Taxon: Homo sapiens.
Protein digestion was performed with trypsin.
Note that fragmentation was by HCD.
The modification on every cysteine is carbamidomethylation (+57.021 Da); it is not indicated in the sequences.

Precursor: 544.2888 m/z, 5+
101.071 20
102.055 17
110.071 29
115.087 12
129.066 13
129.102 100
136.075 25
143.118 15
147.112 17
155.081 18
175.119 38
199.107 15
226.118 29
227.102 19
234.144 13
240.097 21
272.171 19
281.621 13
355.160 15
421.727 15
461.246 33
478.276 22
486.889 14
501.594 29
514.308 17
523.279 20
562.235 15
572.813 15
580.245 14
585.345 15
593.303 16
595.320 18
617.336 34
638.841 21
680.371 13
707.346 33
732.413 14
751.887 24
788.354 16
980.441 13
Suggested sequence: KTASVLSKDDVAPESGDTTVKKPESK
Conf.: very likely
Modifications: none
Calculated mass: 2716.4131 Da
Error: -2.0 ppm
Explained intensity: 32%
From protein: Ribosomal L1 domain-containing protein 1 (RSL1D1, O76021)
Position in protein: 311-336
Neutral mass: 2716.408 Da
Stretches of unproven order: K1-D10, P13-E14, G16-E24
Fragment assignments: immonium E 102.055, y1-H2O 129.102, y1 147.112, y2 234.144, y14 3+ 501.594, b10 2+ 523.279, b11 2+ 572.813, y11 2+ 595.320, y12 2+ 638.841, y14 2+ 751.887